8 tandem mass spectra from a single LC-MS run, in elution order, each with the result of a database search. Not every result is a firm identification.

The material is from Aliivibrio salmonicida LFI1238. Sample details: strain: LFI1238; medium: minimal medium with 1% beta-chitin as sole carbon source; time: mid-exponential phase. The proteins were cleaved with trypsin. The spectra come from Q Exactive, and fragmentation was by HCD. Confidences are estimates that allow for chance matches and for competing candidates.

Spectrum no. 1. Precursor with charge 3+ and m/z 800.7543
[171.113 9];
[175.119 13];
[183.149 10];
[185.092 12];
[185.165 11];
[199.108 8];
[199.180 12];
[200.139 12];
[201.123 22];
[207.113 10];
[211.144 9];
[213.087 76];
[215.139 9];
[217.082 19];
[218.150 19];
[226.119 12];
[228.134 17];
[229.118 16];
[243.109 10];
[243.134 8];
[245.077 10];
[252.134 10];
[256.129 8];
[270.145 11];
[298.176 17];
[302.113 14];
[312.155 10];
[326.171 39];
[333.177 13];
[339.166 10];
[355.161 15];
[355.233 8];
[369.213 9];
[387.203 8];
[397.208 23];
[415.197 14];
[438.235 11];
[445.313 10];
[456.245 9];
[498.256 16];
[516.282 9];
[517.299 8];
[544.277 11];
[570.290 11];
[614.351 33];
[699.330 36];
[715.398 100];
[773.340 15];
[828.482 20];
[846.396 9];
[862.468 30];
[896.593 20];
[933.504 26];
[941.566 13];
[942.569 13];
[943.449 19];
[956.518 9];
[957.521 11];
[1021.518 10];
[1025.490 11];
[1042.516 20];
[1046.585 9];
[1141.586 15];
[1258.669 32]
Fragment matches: 218.15 -> y2 +AK | 333.18 -> y3 +D | 517.30 -> y5 +AI | 715.40 -> y7 +PT | 862.47 -> y8 +F | 933.50 -> y9 +A | 1046.59 -> y10 +I | 1258.67 -> y12 +PD | 229.12 -> b2 +IN(+0.98) | 773.34 -> b8 | 943.45 -> b10 +LG | 1042.52 -> b11 +V | 1141.59 -> b12 +V | 200.14 -> y2-18 | 1025.49 -> b11-17 | 201.12 -> a2 | 252.13 -> internal PTA-18 | 270.15 -> internal PTA | 312.16 -> internal VPD | 326.17 -> internal PDI | 397.21 -> internal PDIA | 498.26 -> internal PTAID | 544.28 -> internal PDIAF
Leading candidate: IN(+0.98)GGSTQNLGVVPDIAFPTAIDAK isolated at M+1 (moderate); or INGGSTQN(+0.98)LGVVPDIAFPTAIDAK isolated at M+1 (very low)

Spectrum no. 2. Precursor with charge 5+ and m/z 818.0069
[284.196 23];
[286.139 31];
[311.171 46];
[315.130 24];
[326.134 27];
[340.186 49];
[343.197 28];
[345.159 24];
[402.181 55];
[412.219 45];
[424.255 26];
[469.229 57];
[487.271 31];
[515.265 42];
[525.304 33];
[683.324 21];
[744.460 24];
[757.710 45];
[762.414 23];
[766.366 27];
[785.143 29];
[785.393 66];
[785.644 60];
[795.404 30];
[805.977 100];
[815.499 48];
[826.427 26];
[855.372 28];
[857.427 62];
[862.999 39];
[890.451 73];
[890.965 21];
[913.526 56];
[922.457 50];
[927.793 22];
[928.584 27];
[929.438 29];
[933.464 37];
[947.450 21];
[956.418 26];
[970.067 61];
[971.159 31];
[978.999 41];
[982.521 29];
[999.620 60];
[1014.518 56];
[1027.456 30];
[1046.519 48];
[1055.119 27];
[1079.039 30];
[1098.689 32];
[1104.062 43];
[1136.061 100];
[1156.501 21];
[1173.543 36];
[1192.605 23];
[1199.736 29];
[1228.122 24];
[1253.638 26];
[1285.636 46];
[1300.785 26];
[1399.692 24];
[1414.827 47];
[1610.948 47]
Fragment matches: 762.41 -> y7 | 766.37 -> y13^2 | 922.46 -> y16^2 +QAL | 979.00 -> y17^2 +L | 1014.52 -> y18^2 +A | 1079.04 -> y19^2 +E | 1136.06 -> y20^2 +N | 757.71 -> y20^3 | 1192.61 -> y21^2 +I | 795.40 -> y21^3 | 1228.12 -> y22^2 +A | 1285.64 -> y23^2 +D | 857.43 -> y23^3 | 890.45 -> y24^3 +V | 1399.69 -> y25^2 +E | 933.46 -> y25^3 | 971.16 -> y26^3 +I | 1046.52 -> y28^3 +PE | 343.20 -> b4 | 947.45 -> b10 | 1173.54 -> b12 +PE | 982.52 -> y18-64^2 | 1104.06 -> y20-64^2 | 1253.64 -> y23-64^2 | 412.22 -> b5-18 | 525.30 -> b6-18 | 929.44 -> b10-18 | 286.14 -> internal VDA | 315.13 -> internal NEA | 340.19 -> internal PEI | 469.23 -> internal PEIE | 683.32 -> internal PEIEVD
Leading candidate: GIATSLTGDMPEIEVDAINEALQALHM(+15.99)RAEETRAEASK isolated at M+2 (high)

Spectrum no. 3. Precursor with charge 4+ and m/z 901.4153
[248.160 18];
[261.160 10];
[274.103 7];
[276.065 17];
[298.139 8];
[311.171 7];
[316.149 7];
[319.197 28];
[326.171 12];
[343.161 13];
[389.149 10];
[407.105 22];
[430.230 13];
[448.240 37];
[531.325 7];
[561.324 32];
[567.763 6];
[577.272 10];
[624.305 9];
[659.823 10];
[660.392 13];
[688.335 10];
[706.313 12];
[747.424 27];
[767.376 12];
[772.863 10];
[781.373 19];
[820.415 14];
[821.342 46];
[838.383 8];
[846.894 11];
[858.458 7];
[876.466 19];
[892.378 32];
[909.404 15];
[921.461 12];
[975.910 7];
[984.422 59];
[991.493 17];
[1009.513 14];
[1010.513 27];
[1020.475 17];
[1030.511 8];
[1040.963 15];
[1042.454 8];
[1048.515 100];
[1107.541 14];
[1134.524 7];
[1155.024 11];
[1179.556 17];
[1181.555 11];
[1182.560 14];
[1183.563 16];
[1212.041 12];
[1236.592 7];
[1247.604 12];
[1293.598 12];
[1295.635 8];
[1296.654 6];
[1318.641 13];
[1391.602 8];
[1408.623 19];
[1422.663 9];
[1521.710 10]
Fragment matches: 248.16 -> y2 +TK | 319.20 -> y3 +A | 448.24 -> y4 +E | 561.32 -> y5 +I | 660.39 -> y6 +V | 747.42 -> y7 +S | 876.47 -> y8 +E | 991.49 -> y9 +D | 1048.52 -> y10 +G | 1179.56 -> y11 +M | 1293.60 -> y12 +N | 1408.62 -> y13 +D | 1521.71 -> y14 +L | 577.27 -> b5 | 706.31 -> b6 +E | 821.34 -> b7 +D | 892.38 -> b8 +A | 1020.48 -> b9 +K | 1134.52 -> b10 +N | 567.76 -> b10^2 | 1247.60 -> b11 +L | 624.31 -> b11^2 | 1318.64 -> b12 +A | 659.82 -> b12^2 | 688.34 -> b13^2 +G | 781.37 -> b14^2 +W | 846.89 -> b15^2 +M | 984.42 -> b17^2 +C(+57.02)D | 1040.96 -> b18^2 +I | 1155.02 -> b20^2 +LD | 1212.04 -> b21^2 +N | 430.23 -> y4-18 | 858.46 -> y8-18 | 1030.51 -> y10-18 | 1391.60 -> y13-17 | 772.86 -> b14-17^2 | 838.38 -> b15-17^2 | 975.91 -> b17-17^2 | 276.07 -> internal C(+57.02)D | 298.14 -> internal ESV-18 | 316.15 -> internal ESV | 343.16 -> internal LDN | 389.15 -> internal C(+57.02)DI | 407.11 -> internal MC(+57.02)D
Leading candidate: RGFSEEDAKNLAGWMC(+57.02)DILDNMGDESVIEATK isolated at M+1 (very high)

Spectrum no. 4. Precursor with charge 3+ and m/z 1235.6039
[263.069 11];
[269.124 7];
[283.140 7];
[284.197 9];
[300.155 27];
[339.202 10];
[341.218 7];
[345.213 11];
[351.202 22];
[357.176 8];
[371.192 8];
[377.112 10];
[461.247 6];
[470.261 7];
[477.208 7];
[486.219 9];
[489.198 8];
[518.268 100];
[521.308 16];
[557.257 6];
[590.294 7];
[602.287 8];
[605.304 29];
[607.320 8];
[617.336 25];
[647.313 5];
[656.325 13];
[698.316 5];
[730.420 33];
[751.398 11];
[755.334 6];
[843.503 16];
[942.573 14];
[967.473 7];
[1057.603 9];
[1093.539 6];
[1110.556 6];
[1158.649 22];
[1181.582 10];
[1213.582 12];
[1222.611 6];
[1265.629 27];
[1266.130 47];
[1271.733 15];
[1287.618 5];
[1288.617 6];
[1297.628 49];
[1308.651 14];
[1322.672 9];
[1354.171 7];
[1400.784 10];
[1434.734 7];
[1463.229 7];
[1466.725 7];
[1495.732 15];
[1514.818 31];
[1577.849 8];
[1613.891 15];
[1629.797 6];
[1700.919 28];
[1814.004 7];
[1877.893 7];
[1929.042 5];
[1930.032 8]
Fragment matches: 351.20 -> y3 +FGK | 521.31 -> y5 +GL | 751.40 -> y7 +TE | 967.47 -> y9 +SE | 1308.65 -> y12 +PLM | 1577.85 -> y14 +RI | 1213.58 -> y21^2 | 1297.63 -> y23^2 +PA | 1354.17 -> y24^2 +L | 1466.73 -> y26^2 +PQ | 300.16 -> b3 +GEL | 1110.56 -> b11 | 1181.58 -> y21-64^2 | 1265.63 -> y23-64^2 | 1288.62 -> y23-18^2 | 1434.73 -> y26-64^2 | 698.32 -> b7-17 | 755.33 -> b8-17 | 1093.54 -> b11-17 | 269.12 -> internal GPN | 283.14 -> internal GPQ | 339.20 -> internal PQL | 607.32 -> internal PNGPQL | 1266.13 -> y23-64^2 13C
Leading candidate: GELFGPNGPQLPAPNM(+15.99)LMMDRIPLMSETEGLFGK isolated at M+1 (moderate); or GELFGPN(+0.98)GPQLPAPNM(+15.99)LMMDRIPLMSETEGLFGK (very low)

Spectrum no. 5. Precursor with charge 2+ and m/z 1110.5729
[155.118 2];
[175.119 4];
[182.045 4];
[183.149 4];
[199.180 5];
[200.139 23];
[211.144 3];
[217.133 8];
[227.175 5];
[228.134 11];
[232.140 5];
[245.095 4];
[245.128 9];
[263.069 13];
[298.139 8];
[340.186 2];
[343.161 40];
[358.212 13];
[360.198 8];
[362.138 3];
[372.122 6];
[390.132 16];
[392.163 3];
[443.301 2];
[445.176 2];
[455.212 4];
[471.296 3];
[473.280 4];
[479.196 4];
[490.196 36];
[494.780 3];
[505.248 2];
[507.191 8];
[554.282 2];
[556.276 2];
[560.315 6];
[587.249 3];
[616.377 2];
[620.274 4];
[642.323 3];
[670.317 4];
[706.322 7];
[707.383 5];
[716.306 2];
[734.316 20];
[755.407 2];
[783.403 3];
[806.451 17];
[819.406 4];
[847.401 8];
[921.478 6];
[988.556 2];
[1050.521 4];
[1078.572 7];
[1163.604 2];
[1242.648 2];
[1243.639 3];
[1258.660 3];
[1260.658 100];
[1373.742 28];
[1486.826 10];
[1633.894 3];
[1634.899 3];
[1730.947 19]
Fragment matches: 175.12 -> y1 +R | 232.14 -> y2 +G | 360.20 -> y3 +Q | 473.28 -> y4 +I | 560.32 -> y5 +S | 707.38 -> y6 +F | 806.45 -> y7 +V | 921.48 -> y8 +D | 1050.52 -> y9 +E | 1163.60 -> y10 +I | 1260.66 -> y11 +P | 1373.74 -> y12 +L | 1486.83 -> y13 +L | 1633.89 -> y14 +F | 1730.95 -> y15 +P | 228.13 -> b2 +(+57.02)-AV | 343.16 -> b3 +D | 490.20 -> b4 +M(+15.99) | 587.25 -> b5 +P | 734.32 -> b6 +F | 847.40 -> b7 +L | 1242.65 -> y11-18 | 1243.64 -> y11-17 | 670.32 -> b6-64 | 716.31 -> b6-18 | 783.40 -> b7-64 | 200.14 -> a2 | 706.32 -> a6 | 819.41 -> a7 | 1078.57 -> parent-64^2 | 183.15 -> internal LP-28 | 199.18 -> internal LL-28 | 211.14 -> internal LP | 217.13 -> internal PF-28 | 227.18 -> internal LL | 245.10 -> internal M(+15.99)P | 245.13 -> internal PF | 263.07 -> internal DM(+15.99) | 340.19 -> internal PIE | 358.21 -> internal PFL | 362.14 -> internal VDM(+15.99) | 392.16 -> internal M(+15.99)PF | 455.21 -> internal PIED | 471.30 -> internal PFLL | 505.25 -> internal M(+15.99)PFL | 507.19 -> internal DM(+15.99)PF | 554.28 -> internal PIEDV | 1634.90 -> y14 13C
Leading candidate: (+57.02)-AVDM(+15.99)PFLLPIEDVFSIQGR (moderate)

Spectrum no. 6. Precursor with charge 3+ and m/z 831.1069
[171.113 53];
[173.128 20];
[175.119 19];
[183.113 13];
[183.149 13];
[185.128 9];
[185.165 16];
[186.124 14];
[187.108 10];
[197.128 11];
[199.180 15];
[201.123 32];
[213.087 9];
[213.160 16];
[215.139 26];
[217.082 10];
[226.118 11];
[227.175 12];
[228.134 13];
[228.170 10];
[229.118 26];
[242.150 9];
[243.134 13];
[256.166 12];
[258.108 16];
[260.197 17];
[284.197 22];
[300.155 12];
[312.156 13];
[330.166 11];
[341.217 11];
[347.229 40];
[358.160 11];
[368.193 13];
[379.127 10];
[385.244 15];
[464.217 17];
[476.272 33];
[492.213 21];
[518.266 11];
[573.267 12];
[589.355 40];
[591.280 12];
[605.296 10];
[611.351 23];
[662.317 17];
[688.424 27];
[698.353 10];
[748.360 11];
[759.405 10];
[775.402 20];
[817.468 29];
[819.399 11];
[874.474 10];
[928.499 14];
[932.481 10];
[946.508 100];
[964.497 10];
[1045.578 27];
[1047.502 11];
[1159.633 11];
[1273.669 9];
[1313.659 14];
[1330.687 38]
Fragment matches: 260.20 -> y2 +LK | 347.23 -> y3 +S | 476.27 -> y4 +E | 589.36 -> y5 +L | 688.42 -> y6 +V | 817.47 -> y7 +E | 946.51 -> y8 +E | 1045.58 -> y9 +V | 1273.67 -> y11 +NN | 1330.69 -> y12 +G | 171.11 -> b2 +AV | 284.20 -> b3 +I | 385.24 -> b4 +T | 605.30 -> b6 +GM(+31.99) | 662.32 -> b7 +G | 775.40 -> b8 +I | 874.47 -> b9 +V | 928.50 -> y8-18 | 1313.66 -> y12-17 | 173.13 -> internal SI-28 | 183.11 -> internal SI-18 | 185.17 -> internal VI-28 | 187.11 -> internal VS | 197.13 -> internal IT-18 | 201.12 -> internal SI | 213.16 -> internal VI | 215.14 -> internal IT | 217.08 -> internal ES | 229.12 -> internal VE | 243.13 -> internal LE | 312.16 -> internal LES-18 | 330.17 -> internal LES | 358.16 -> internal VEE | 379.13 -> internal TGM(+31.99)G
Leading candidate: AVITGM(+31.99)GIVSSIGNNVEEVLESLK (high)

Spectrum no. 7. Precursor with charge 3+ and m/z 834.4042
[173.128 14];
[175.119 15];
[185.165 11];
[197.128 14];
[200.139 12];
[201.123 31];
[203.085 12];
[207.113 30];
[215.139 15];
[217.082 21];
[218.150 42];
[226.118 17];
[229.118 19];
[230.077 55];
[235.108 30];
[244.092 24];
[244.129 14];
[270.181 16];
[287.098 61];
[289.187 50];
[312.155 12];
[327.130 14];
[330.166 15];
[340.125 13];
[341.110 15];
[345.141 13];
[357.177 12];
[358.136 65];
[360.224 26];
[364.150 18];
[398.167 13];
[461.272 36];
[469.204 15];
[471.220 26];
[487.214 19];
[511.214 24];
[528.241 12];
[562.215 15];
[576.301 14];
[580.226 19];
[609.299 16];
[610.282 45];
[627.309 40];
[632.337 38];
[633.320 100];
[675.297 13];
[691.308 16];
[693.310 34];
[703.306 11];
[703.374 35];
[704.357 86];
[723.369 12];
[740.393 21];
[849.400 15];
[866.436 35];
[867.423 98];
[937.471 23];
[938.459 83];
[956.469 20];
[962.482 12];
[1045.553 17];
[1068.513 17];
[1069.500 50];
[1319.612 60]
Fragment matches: 218.15 -> y2 +AK | 289.19 -> y3 +A | 360.22 -> y4 +A | 461.27 -> y5 +T | 576.30 -> y6 +N(+0.98) | 633.32 -> y7 +G | 704.36 -> y8 +A | 867.42 -> y9 +Y | 938.46 -> y10 +A | 1069.50 -> y11 +M | 230.08 -> b2 +ND | 287.10 -> b3 +G | 358.14 -> b4 +A | 471.22 -> b5 +L | 528.24 -> b6 +G | 627.31 -> b7 +V | 740.39 -> b8 +I | 956.47 -> b10 +TD | 1319.61 -> b13 +FTD | 200.14 -> y2-18 | 201.12 -> y2-17 | 340.13 -> b4-18 | 341.11 -> b4-17 | 511.21 -> b6-17 | 609.30 -> b7-18 | 610.28 -> b7-17 | 723.37 -> b8-17 | 197.13 -> internal IT-18 | 203.09 -> internal MA | 207.11 -> internal AY-28 | 215.14 -> internal IT | 217.08 -> internal TD | 226.12 -> internal TAA-18 | 229.12 -> internal DI | 235.11 -> internal AY | 244.09 -> internal DGA | 244.13 -> internal TAA | 270.18 -> internal LGV | 312.16 -> internal ITD-18 | 330.17 -> internal ITD | 345.14 -> internal AGN(+0.98)T | 357.18 -> internal DGAL | 364.15 -> internal TDF
Leading candidate: NDGALGVITDFTDIMAYAGN(+0.98)TAAAK (high); or NDGALGVITDFTDIMAYAGNTAAAK isolated at M+1 (very low)
The 1 Da shift has two readings: isotope or deamidation.

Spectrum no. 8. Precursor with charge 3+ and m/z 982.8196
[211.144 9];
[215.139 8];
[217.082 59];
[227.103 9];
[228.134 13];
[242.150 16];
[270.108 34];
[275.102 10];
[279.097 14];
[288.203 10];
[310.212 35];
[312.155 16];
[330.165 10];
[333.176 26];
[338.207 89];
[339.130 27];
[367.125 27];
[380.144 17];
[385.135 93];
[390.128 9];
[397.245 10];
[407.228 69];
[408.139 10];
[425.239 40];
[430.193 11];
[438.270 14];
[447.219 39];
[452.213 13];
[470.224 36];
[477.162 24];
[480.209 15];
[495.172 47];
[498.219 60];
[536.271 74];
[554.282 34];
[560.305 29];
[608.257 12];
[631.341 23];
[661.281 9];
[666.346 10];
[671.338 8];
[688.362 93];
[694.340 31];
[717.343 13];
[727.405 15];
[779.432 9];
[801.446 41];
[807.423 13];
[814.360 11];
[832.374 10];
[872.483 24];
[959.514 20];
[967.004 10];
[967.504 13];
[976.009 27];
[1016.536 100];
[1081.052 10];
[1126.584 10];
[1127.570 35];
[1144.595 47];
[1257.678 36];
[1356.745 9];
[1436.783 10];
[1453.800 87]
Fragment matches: no ion series assigned
Leading candidate: unassigned